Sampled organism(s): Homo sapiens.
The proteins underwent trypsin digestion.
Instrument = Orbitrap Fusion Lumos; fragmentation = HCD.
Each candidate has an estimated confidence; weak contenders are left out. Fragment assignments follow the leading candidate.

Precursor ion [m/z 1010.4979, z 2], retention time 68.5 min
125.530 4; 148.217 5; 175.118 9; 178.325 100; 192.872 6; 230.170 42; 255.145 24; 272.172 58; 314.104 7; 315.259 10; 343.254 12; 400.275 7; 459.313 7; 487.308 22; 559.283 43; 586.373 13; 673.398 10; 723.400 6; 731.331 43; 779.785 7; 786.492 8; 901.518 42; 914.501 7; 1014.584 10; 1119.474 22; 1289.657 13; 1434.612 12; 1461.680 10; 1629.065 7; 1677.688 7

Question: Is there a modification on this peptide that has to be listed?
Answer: Yes, it bears a TMT 6/10/11-plex tag on the N-terminus and carbamidomethylation on C9.

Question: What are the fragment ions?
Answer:
y1 175.118
tag ion 230.170
y2-NH3 255.145
y2 272.172
a1 315.259
b1 343.254
b2 400.275
a3 459.313
b3 487.308
y5 559.283
b4 586.373
y7 731.331
b6 786.492
b7 901.518
y10 1119.474
b10 1289.657
y13 1434.612

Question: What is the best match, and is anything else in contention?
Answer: (+229.16)-LGSVSLDLC(+57.02)DGDTGEPR (prob. 0.99)

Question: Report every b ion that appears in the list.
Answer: b1, b2, b3, b4, b6, b7 and b10.

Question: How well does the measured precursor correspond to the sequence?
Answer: Referenced to the computed m/z of 1010.4964, the error is +1.5 ppm.

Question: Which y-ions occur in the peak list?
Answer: y1, y2, y5, y7, y10 and y13.

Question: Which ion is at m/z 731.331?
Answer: The m/z 731.331 peak is y7, meaning the last 7 residues (GDTGEPR), charge 1+.